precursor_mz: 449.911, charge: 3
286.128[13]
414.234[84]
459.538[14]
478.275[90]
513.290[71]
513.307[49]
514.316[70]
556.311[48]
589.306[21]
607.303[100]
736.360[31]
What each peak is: [(478.28, "y4"), (607.30, "y5"), (736.36, "y6"), (414.23, "b4"), (513.31, "b5"), (589.31, "y5-H2O")]
Proposed peptide: GKLDVVEELMSK
Confidence: 0.90
Mods: none; Theoretical neutral mass: 1346.7116 Da; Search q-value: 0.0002; Neutral mass: 1346.711 Da

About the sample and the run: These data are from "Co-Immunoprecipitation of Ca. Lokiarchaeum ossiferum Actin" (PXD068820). The sample originates from Candidatus Lokiarchaeum ossiferum. Sample details: material: formaldehyde-crosslinked cell lysate; treatment: anti-Lokiactin antibody pull-down; extract: immunoprecipitation, on-bead digest. Protein cleavage by trypsin. Which instrument? timsTOF HT.